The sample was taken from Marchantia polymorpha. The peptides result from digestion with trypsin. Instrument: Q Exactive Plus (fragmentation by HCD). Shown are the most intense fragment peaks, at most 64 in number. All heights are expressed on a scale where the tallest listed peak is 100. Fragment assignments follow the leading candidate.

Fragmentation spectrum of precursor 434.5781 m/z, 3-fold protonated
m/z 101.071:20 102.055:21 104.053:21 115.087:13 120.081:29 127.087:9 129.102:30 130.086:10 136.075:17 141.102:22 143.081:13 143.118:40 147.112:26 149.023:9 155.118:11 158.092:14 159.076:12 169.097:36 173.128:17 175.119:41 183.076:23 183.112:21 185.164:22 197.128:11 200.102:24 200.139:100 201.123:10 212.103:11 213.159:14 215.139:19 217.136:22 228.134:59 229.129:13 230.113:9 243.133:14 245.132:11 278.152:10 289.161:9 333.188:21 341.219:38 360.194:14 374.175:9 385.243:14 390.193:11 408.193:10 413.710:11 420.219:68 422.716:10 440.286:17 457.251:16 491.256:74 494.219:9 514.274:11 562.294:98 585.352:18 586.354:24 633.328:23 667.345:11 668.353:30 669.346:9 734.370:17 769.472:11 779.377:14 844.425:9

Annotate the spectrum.
101.071: imm. Q
115.087: AA-CO internal
143.081: AA internal
158.092: y1-NH3
159.076: AS internal
175.119: y1
185.164: LV-CO internal
200.139: a2
212.103: QT-H2O internal
213.159: LV internal
228.134: b2
230.113: QT internal
333.188: y3
341.219: b3
420.219: y4
422.716: y9-H2O++
440.286: b4
491.256: y5
562.294: y6
633.328: y7
844.425: y9-H2O

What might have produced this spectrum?
  NILVQTAAASGTR: near certain

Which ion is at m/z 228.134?
At m/z 228.134 the ion is b2, which denotes the first 2 residues (NI), charge 1+.